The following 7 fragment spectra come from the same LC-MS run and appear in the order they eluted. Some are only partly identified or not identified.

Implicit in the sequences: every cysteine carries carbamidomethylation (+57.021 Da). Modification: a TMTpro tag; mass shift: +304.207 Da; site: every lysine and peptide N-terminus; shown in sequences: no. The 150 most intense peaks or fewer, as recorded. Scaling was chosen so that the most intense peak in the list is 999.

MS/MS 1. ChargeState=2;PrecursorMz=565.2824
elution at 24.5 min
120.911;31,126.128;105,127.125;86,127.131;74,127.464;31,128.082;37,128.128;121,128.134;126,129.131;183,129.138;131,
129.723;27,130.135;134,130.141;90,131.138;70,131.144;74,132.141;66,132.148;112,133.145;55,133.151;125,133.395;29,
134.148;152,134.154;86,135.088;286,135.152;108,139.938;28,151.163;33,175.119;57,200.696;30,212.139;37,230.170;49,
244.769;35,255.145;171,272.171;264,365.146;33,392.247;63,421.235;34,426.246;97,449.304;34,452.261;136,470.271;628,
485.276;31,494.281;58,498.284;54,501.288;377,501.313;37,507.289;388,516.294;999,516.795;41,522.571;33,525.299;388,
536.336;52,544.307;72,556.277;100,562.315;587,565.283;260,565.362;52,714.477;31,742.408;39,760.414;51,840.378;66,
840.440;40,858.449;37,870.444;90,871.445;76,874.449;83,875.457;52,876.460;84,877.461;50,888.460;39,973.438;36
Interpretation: SST[Phospho]PTPR, 0.80; or SS[Phospho]TPTPR, 0.15
Organism: Homo sapiens
Assigned peaks for the leading candidate: tag reporter at 126.128, tag reporter at 127.125, tag reporter at 127.131, tag reporter at 128.128, tag reporter at 128.134, tag reporter at 129.131, tag reporter at 129.138, tag reporter at 130.135, tag reporter at 130.141, tag reporter at 131.138, tag reporter at 131.144, tag reporter at 132.141, tag reporter at 132.148, tag reporter at 133.145, tag reporter at 133.151, tag reporter at 134.148, tag reporter at 134.154, tag reporter at 135.152, y1 at 175.119, y2-NH3 at 255.145, y2 at 272.171, b1 at 392.247, y4-H2O at 452.261, y4 at 470.271, parent-H3PO4 2+ at 516.294, parent-H3PO4 2+ isotope at 516.795, parent-H2O 2+ at 556.277, b3-H3PO4 at 562.315, parent 2+ at 565.283, b5-H3PO4 at 760.414, b5-H2O at 840.378

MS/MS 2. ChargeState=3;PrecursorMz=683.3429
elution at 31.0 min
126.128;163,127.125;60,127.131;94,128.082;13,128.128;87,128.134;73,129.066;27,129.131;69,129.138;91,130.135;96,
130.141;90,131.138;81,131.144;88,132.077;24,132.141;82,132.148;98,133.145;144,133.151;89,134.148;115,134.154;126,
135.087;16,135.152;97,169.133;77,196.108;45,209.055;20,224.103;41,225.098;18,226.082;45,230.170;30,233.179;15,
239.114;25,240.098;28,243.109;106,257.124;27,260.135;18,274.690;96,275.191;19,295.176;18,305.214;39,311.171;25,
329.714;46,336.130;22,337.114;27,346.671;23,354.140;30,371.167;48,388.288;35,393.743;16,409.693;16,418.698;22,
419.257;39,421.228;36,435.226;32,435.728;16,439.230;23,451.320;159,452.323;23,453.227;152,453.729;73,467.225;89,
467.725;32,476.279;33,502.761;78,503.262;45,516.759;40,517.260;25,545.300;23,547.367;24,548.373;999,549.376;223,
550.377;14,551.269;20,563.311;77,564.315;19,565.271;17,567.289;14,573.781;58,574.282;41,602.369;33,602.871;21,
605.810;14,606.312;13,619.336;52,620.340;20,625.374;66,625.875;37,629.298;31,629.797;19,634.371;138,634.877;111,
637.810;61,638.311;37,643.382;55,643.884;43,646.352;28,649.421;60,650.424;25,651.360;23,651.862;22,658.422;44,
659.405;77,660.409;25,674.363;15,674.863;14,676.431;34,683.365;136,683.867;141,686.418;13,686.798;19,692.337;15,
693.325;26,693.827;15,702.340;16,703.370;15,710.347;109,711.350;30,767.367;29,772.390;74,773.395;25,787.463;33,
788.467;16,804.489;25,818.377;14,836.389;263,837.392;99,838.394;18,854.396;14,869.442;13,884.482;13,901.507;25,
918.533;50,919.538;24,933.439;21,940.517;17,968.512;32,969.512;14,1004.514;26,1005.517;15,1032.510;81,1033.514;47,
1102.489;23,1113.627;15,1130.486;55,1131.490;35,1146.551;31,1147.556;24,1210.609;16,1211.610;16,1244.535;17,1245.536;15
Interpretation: NGSM[Oxidation]GS[Phospho]PVNQQPK, 0.99
Mods: oxidation on M4 and phosphorylation on S6
Intensity explained: 63%
Backbone bonds with an ion: 10 of 12
Organism: Homo sapiens
Assigned peaks: tag reporter at 126.128, tag reporter at 127.125, tag reporter at 127.131, tag reporter at 128.128, tag reporter at 128.134, tag reporter at 129.131, tag reporter at 129.138, tag reporter at 130.135, tag reporter at 130.141, tag reporter at 131.138, tag reporter at 131.144, tag reporter at 132.141, tag reporter at 132.148, tag reporter at 133.145, tag reporter at 133.151, tag reporter at 134.148, tag reporter at 134.154, tag reporter at 135.152, int NQ at 243.109, int QQ at 257.124, y2 2+ at 274.690, y2 2+ isotope at 275.191, intact tag at 305.214, int PVN at 311.171, int NQQ at 371.167, b1 at 419.257, int PVNQ at 439.230, y1 at 451.320, y1 isotope at 452.323, b2 at 476.279, b3-H2O at 545.300, y2 at 548.373, y2 isotope at 549.376, y2 2nd isotope at 550.377, b3 at 563.311, b3 isotope at 564.315, int PVNQQ at 567.289, b4-CH4SO at 646.352, y3-H2O at 658.422, y3-NH3 at 659.405, y3-NH3 isotope at 660.409, y3 at 676.431, b4-H2O at 692.337, b4-NH3 at 693.325, b5-CH4SO at 703.370, b4 at 710.347, b4 isotope at 711.350, b5 at 767.367, y4-NH3 at 787.463, y4-NH3 isotope at 788.467, y4 at 804.489, b6-H3PO4 at 836.389, b6-H3PO4 isotope at 837.392, b6-H3PO4 2nd isotope at 838.394, y5-NH3 at 901.507, y5 at 918.533, y5 isotope at 919.538, b7-H3PO4 at 933.439, b8-H3PO4 at 1032.510, b8-H3PO4 isotope at 1033.514, a8 at 1102.489, b8 at 1130.486, b8 isotope at 1131.490, b9-H3PO4 at 1146.551, b9-H3PO4 isotope at 1147.556, b9 at 1244.535, b9 isotope at 1245.536

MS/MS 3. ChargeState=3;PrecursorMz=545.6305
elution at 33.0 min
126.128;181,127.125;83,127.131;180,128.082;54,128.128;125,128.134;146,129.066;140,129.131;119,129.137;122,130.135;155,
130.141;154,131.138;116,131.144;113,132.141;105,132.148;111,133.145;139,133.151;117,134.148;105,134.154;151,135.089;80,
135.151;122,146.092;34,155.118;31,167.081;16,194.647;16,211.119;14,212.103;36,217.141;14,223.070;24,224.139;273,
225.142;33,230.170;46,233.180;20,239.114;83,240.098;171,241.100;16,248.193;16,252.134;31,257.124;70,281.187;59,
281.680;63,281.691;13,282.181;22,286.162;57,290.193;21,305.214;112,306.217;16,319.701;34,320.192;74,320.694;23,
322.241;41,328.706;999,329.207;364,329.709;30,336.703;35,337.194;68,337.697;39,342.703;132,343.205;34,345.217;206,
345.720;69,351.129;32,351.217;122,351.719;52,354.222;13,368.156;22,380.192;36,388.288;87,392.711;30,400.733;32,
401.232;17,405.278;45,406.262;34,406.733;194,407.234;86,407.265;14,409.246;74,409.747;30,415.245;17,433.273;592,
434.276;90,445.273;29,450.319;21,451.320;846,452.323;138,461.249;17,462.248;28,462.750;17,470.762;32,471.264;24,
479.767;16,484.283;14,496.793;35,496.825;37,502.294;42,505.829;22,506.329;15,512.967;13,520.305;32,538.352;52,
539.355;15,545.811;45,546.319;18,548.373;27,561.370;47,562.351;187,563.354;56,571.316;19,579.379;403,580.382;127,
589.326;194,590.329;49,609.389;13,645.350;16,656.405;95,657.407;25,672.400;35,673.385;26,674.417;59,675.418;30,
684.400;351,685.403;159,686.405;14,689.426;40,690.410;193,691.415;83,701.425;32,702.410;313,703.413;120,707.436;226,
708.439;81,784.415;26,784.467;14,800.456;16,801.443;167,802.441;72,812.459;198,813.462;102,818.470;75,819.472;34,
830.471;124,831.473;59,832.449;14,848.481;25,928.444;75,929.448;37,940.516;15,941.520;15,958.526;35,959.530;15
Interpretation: QSS[Phospho]LQQQK, 0.95
Mods: phosphorylation on S3
Intensity explained: 53%
Backbone bonds with an ion: 5 of 7
Organism: Homo sapiens
Assigned peaks: tag reporter at 126.128, tag reporter at 127.125, tag reporter at 127.131, tag reporter at 128.128, tag reporter at 128.134, tag reporter at 129.131, tag reporter at 129.137, tag reporter at 130.135, tag reporter at 130.141, tag reporter at 131.138, tag reporter at 131.144, tag reporter at 132.141, tag reporter at 132.148, tag reporter at 133.145, tag reporter at 133.151, tag reporter at 134.148, tag reporter at 134.154, tag reporter at 135.151, int QQ at 257.124, y2-NH3 2+ at 281.680, y2-NH3 2+ isotope at 282.181, y2 2+ at 290.193, intact tag at 305.214, intact tag isotope at 306.217, y3 2+ at 354.222, a1 at 405.278, b1 at 433.273, b1 isotope at 434.276, y1 at 451.320, y1 isotope at 452.323, b2-H2O at 502.294, parent-H3PO4 3+ at 512.967, b2 at 520.305, y2-H2O at 561.370, y2-NH3 at 562.351, y2-NH3 isotope at 563.354, y2 at 579.379, y2 isotope at 580.382, b3-H3PO4 at 589.326, b3-H3PO4 isotope at 590.329, y3-H2O at 689.426, y3-NH3 at 690.410, y3-NH3 isotope at 691.415, b4-H3PO4 at 702.410, b4-H3PO4 isotope at 703.413, y3 at 707.436, y3 isotope at 708.439, y4-NH3 at 818.470, y4-NH3 isotope at 819.472, b5-H3PO4 at 830.471, b5-H3PO4 isotope at 831.473, b5 at 928.444, b5 isotope at 929.448, b6-H3PO4 at 958.526, b6-H3PO4 isotope at 959.530

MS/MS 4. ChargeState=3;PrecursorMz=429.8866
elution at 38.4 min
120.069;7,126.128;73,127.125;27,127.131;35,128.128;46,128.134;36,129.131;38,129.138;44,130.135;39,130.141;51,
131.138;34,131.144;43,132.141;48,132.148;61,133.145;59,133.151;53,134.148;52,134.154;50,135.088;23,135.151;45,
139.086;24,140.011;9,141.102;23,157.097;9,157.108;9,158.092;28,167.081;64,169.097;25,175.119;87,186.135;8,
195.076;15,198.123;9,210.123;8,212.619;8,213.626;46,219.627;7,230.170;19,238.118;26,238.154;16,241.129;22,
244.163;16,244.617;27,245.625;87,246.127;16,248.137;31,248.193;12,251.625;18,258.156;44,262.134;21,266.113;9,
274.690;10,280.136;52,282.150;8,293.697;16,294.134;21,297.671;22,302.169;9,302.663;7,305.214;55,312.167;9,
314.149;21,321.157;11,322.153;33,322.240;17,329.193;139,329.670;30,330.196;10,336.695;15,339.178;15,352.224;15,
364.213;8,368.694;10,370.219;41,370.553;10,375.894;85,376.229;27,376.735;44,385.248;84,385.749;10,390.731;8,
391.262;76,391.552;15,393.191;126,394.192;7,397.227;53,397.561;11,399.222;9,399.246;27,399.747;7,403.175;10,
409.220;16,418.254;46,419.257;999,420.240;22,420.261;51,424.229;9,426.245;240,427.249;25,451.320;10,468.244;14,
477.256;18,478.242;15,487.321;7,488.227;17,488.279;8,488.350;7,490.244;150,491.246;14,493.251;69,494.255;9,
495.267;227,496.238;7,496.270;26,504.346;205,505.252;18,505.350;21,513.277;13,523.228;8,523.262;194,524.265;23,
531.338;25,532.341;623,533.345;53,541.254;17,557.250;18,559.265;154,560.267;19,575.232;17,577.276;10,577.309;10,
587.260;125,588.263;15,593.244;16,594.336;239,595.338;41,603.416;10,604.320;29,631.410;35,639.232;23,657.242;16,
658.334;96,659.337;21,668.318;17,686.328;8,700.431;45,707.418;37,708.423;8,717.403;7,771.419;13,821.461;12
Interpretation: NLVS[Phospho]PAM[Oxidation]R, 0.99
Mods: phosphorylation on S4 and oxidation on M7
Intensity explained: 66%
Backbone bonds with an ion: 7 of 7
Organism: Homo sapiens
Assigned peaks: tag reporter at 126.128, tag reporter at 127.125, tag reporter at 127.131, tag reporter at 128.128, tag reporter at 128.134, tag reporter at 129.131, tag reporter at 129.138, tag reporter at 130.135, tag reporter at 130.141, tag reporter at 131.138, tag reporter at 131.144, tag reporter at 132.141, tag reporter at 132.148, tag reporter at 133.145, tag reporter at 133.151, tag reporter at 134.148, tag reporter at 134.154, tag reporter at 135.151, int PA-CO at 141.102, y1-H2O at 157.108, y1-NH3 at 158.092, int PA at 169.097, y1 at 175.119, y4-CH4SO 2+ at 213.626, y4 2+ at 245.625, y4 2+ isotope at 246.127, y2-CH4SO at 258.156, y5-H3PO4 2+ at 280.136, intact tag at 305.214, y2 at 322.153, y3-CH4SO at 329.193, y6-H3PO4 2+ at 329.670, y3-CH4SO isotope at 330.196, a1 at 391.262, y3 at 393.191, y3 isotope at 394.192, parent-H3PO4 3+ at 397.227, parent-H3PO4 3+ isotope at 397.561, b1 at 419.257, b1 isotope at 420.261, y4-CH4SO at 426.245, y4-CH4SO isotope at 427.249, y4 at 490.244, y4 isotope at 491.246, a2 at 504.346, a2 isotope at 505.350, b2 at 532.341, b2 isotope at 533.345, y5-H3PO4 at 559.265, y5-H3PO4 isotope at 560.267, y5-CH4SO at 593.244, a3 at 603.416, b3 at 631.410, y5-H2O at 639.232, y5 at 657.242, y6-H3PO4 at 658.334, y6-H3PO4 isotope at 659.337, b4-H3PO4 at 700.431, y7-H3PO4 at 771.419

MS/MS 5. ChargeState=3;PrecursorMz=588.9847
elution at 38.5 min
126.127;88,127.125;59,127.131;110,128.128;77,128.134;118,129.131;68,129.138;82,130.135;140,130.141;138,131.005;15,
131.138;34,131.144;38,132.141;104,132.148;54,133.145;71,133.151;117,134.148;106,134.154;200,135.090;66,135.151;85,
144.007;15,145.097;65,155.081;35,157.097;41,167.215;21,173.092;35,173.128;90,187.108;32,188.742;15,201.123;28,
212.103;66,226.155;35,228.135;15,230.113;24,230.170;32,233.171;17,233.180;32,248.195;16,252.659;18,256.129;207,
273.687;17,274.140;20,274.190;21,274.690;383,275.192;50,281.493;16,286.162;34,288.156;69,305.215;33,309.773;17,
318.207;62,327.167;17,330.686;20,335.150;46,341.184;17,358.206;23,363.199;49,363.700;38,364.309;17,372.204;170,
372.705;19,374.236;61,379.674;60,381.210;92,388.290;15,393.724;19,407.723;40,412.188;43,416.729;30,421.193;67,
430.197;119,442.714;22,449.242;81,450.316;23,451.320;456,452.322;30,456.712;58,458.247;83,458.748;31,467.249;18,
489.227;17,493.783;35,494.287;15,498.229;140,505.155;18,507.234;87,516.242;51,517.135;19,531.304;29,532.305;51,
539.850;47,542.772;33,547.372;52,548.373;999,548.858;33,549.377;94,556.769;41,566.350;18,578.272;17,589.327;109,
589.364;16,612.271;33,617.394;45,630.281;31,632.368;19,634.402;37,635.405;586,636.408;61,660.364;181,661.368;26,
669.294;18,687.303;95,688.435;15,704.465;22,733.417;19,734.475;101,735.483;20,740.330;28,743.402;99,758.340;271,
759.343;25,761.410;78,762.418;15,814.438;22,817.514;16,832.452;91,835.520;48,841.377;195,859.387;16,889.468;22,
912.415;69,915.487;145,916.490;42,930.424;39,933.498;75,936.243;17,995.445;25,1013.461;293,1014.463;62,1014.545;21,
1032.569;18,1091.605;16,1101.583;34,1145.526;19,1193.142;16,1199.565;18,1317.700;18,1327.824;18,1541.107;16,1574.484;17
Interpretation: S[Phospho]GTGATATVSPK, 0.98
Mods: phosphorylation on S1
Intensity explained: 69%
Backbone bonds with an ion: 9 of 11
Organism: Homo sapiens
Assigned peaks: tag reporter at 126.127, tag reporter at 127.125, tag reporter at 127.131, tag reporter at 128.128, tag reporter at 128.134, tag reporter at 129.131, tag reporter at 129.138, tag reporter at 130.135, tag reporter at 130.141, tag reporter at 131.138, tag reporter at 131.144, tag reporter at 132.141, tag reporter at 132.148, tag reporter at 133.145, tag reporter at 133.151, tag reporter at 134.148, tag reporter at 134.154, tag reporter at 135.151, int AT-CO at 145.097, int AT-H2O at 155.081, int AT at 173.092, int TV-CO at 173.128, int VS at 187.108, int TV at 201.123, int TGA-H2O at 212.103, int TGA at 230.113, int TAT-H2O at 256.129, int TAT at 274.140, y2 2+ at 274.690, y2 2+ isotope at 275.192, int TVS at 288.156, intact tag at 305.215, y3 2+ at 318.207, y1 at 451.320, y1 isotope at 452.322, b3-H3PO4 at 532.305, y2 at 548.373, y2 isotope at 549.377, b3-H2O at 612.271, y3-H2O at 617.394, b3 at 630.281, y3 at 635.405, y3 isotope at 636.408, b5-H3PO4 at 660.364, b5-H3PO4 isotope at 661.368, b4-H2O at 669.294, b4 at 687.303, y4 at 734.475, y4 isotope at 735.483, b5-H2O at 740.330, b5 at 758.340, b5 isotope at 759.343, b6-H3PO4 at 761.410, b6-H3PO4 isotope at 762.418, y5-H2O at 817.514, b7-H3PO4 at 832.452, y5 at 835.520, b6-H2O at 841.377, b6 at 859.387, b7-H2O at 912.415, b7 at 930.424, b8-H3PO4 at 933.498, b8-H2O at 1013.461, b8-H2O isotope at 1014.463, b9-H3PO4 at 1032.569, b10-H2O at 1199.565

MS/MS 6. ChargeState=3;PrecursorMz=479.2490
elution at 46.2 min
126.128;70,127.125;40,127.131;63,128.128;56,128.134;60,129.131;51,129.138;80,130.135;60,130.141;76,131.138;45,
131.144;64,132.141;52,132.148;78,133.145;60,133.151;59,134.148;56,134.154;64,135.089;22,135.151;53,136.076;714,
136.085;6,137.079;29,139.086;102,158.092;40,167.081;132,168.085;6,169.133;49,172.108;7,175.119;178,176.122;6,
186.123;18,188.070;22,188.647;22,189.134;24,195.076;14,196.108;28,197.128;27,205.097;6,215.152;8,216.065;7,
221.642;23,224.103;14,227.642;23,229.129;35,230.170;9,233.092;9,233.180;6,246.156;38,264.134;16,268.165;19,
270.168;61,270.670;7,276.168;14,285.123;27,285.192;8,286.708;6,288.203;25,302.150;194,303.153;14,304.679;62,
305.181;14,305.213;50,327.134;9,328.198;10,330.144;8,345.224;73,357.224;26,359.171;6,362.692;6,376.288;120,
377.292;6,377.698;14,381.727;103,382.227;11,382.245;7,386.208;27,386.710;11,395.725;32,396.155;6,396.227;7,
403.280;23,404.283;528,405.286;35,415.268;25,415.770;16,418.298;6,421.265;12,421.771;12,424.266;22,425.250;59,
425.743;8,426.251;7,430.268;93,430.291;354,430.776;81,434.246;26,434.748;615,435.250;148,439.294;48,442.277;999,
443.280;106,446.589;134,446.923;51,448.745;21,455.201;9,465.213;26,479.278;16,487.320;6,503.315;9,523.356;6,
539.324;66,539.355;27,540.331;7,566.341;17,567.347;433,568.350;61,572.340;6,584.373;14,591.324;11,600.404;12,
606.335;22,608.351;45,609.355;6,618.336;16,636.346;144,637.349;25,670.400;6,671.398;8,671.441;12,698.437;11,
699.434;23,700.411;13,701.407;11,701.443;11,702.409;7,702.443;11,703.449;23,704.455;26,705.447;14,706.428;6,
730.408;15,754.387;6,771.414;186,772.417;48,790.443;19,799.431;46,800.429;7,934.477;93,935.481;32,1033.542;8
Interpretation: VYYS[Phospho]PPVAR, 0.99
Mods: phosphorylation on S4
Intensity explained: 65%
Backbone bonds with an ion: 8 of 8
Organism: Homo sapiens
Assigned peaks: tag reporter at 126.128, tag reporter at 127.125, tag reporter at 127.131, tag reporter at 128.128, tag reporter at 128.134, tag reporter at 129.131, tag reporter at 129.138, tag reporter at 130.135, tag reporter at 130.141, tag reporter at 131.138, tag reporter at 131.144, tag reporter at 132.141, tag reporter at 132.148, tag reporter at 133.145, tag reporter at 133.151, tag reporter at 134.148, tag reporter at 134.154, tag reporter at 135.151, Imm-Y at 136.076, Imm-Y isotope at 137.079, y1-NH3 at 158.092, int PV-CO at 169.133, y1 at 175.119, y1 isotope at 176.122, int PV at 197.128, y4 2+ at 221.642, y2-NH3 at 229.129, y2 at 246.156, int PVA at 268.165, y5 2+ at 270.168, y5 2+ isotope at 270.670, y6-H3PO4 2+ at 304.679, y6-H3PO4 2+ isotope at 305.181, intact tag at 305.213, int YY at 327.134, y3-NH3 at 328.198, y3 at 345.224, a1 at 376.288, a1 isotope at 377.292, y7-H3PO4 2+ at 386.208, y7-H3PO4 2+ isotope at 386.710, b1 at 404.283, b1 isotope at 405.286, y4-H2O at 424.266, y4-NH3 at 425.250, y4-NH3 isotope at 426.251, y4 at 442.277, y4 isotope at 443.280, parent-H3PO4 3+ at 446.589, parent-H3PO4 3+ isotope at 446.923, y5 at 539.324, a2 at 539.355, y5 isotope at 540.331, b2 at 567.347, b2 isotope at 568.350, y6-H3PO4 at 608.351, y6-H3PO4 isotope at 609.355, b3 at 730.408, y7-H3PO4 at 771.414, y7-H3PO4 isotope at 772.417, b4-H3PO4 at 799.431, b4-H3PO4 isotope at 800.429, y8-H3PO4 at 934.477, y8-H3PO4 isotope at 935.481

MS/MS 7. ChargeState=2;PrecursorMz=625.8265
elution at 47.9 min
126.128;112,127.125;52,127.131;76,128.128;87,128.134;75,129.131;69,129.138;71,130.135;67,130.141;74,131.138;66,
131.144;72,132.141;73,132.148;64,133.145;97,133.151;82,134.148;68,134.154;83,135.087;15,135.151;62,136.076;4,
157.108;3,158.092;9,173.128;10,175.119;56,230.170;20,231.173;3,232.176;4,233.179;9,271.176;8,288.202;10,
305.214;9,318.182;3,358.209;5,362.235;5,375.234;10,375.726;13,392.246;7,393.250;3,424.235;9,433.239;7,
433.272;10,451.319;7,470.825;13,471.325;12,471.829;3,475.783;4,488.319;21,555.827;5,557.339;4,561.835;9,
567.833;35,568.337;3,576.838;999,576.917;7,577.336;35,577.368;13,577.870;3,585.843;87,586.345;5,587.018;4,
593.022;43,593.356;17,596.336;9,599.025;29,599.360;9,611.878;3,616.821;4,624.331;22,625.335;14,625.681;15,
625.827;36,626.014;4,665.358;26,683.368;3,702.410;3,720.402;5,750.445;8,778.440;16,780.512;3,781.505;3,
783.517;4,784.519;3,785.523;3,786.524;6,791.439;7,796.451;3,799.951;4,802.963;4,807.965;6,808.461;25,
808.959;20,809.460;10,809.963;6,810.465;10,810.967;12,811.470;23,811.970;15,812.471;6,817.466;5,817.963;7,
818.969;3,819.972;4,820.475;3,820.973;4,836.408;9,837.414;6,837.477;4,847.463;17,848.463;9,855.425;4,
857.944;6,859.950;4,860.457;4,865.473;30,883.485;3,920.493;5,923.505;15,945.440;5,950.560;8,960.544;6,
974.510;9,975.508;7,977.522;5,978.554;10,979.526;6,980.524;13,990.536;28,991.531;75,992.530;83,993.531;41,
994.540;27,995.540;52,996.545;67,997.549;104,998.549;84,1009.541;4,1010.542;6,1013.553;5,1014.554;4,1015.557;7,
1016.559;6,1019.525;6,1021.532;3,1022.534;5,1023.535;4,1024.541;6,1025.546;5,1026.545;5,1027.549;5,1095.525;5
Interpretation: GAYS[Phospho]LSIR, 0.95
Mods: phosphorylation on S4
Intensity explained: 65%
Backbone bonds with an ion: 7 of 7
Assigned peaks: tag reporter at 126.128, tag reporter at 127.125, tag reporter at 127.131, tag reporter at 128.128, tag reporter at 128.134, tag reporter at 129.131, tag reporter at 129.138, tag reporter at 130.135, tag reporter at 130.141, tag reporter at 131.138, tag reporter at 131.144, tag reporter at 132.141, tag reporter at 132.148, tag reporter at 133.145, tag reporter at 133.151, tag reporter at 134.148, tag reporter at 134.154, tag reporter at 135.151, Imm-Y at 136.076, y1-H2O at 157.108, y1-NH3 at 158.092, y1 at 175.119, y2-NH3 at 271.176, y2 at 288.202, intact tag at 305.214, y3-NH3 at 358.209, b1 at 362.235, y3 at 375.234, b2 at 433.272, y4 at 488.319, y5-H3PO4 at 557.339, parent-H3PO4 2+ at 576.838, parent-H3PO4 2+ isotope at 577.336, b3 at 596.336, parent-H2O 2+ at 616.821, parent 2+ at 625.827, b4-H3PO4 at 665.358, y6-H3PO4 at 720.402, b5-H3PO4 at 778.440, y7-H3PO4 at 791.439, b6-H3PO4 at 865.473, b6-H2O at 945.440, b7-H3PO4 at 978.554

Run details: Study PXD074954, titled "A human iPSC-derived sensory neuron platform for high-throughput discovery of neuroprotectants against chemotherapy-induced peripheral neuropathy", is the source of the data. Material from Homo sapiens was analysed. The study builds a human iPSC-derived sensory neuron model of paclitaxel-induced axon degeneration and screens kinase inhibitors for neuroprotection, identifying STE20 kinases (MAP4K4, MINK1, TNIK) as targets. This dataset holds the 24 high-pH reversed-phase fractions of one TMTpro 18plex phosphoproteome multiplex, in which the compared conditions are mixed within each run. The sample: run type: fraction series; extract: Fe-NTA phosphopeptide enrichment; fraction: 20. Digestion was done with trypsin. Note that the data were acquired on Orbitrap Ascend with HCD fragmentation.